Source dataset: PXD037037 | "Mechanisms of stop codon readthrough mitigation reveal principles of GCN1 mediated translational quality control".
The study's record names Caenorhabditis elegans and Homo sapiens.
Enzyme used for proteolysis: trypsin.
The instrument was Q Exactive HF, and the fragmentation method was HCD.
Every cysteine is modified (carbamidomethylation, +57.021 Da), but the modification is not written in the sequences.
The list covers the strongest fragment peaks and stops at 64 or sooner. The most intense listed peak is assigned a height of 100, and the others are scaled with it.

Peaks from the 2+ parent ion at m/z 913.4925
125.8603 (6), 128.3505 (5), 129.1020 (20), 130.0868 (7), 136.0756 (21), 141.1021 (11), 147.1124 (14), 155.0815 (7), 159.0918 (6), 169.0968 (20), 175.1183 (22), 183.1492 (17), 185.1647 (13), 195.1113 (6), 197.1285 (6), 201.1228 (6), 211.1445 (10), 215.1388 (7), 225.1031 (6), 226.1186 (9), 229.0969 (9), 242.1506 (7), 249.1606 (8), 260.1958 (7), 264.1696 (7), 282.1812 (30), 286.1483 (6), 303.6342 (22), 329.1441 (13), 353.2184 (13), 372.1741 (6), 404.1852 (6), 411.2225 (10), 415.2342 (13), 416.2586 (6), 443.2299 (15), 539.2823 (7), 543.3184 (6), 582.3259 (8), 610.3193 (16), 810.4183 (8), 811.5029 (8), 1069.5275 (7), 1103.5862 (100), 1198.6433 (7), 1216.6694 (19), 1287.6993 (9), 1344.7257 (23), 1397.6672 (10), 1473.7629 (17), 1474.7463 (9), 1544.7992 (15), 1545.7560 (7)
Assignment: APLAEGALPYNLAELQR [high]
Modified residues: none | Chemical formula: C82H132N22O25 | Mass error: -1.6 ppm | Cleavages seen: 9 of 16 | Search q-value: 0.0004 | From protein: Electrogenic aspartate/glutamate antiporter SLC25A12, mitochondrial (SLC25A12, O75746) | Position in protein: 293-309 | Species: Homo sapiens | Measured neutral mass: 1824.970 Da | Peptide ends: one end was not made by the enzyme
Marked peaks:
136.08  imm(Y)
141.10  a2
169.10  b2
175.12  y1
183.15  int PL-CO
211.14  int PL
242.15  int LQ
264.17  b3-H2O
282.18  b3
286.15  y2-NH3
329.14  int AEGA
353.22  b4
411.22  int PLAE
416.26  y3
539.28  b6
582.33  a7
610.32  b7
1103.59  y9
1198.64  y10-H2O
1216.67  y10
1287.70  y11
1344.73  y12
1473.76  y13
1544.80  y14